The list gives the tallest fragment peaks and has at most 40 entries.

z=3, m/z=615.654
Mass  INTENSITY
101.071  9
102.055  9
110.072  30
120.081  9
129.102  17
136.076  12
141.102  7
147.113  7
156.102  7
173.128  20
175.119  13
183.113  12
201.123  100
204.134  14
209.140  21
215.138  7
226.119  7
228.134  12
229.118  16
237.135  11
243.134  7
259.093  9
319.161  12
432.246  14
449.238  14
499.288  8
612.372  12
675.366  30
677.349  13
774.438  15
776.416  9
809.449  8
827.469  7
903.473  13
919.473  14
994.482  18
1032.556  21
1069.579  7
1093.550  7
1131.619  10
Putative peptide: DIEEVQVLE[Methyl]VIDHHR
ID confidence: good, 90%
Theoretical neutral mass: 1843.9428 Da; Share of listed intensity explained: 50%; Backbone bonds with an ion: 8 of 14; Protein match: Manganese-dependent inorganic pyrophosphatase (ppaC, P37487); Taxon: Bacillus subtilis; Measured neutral mass: 1843.940 Da; Order taken from the database: D1-I2, E3-Q6, I11-D12
Fragment matches: immonium Q (101.07), immonium E (102.06), immonium H (110.07), y1 (175.12), a2 (201.12), internal-IE-CO (215.14), internal-VQ (228.13), b2 (229.12), internal-IE (243.13), internal-EE (259.09), y3 (449.24), y5 (677.35), y6 (776.42), y7 (919.47), y8 (1032.56), y9 (1131.62)

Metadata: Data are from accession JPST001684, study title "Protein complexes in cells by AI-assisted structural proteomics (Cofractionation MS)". The sample is from Bacillus subtilis subsp. subtilis str. 168. Cleavage enzyme: trypsin. Instrument | Q Exactive.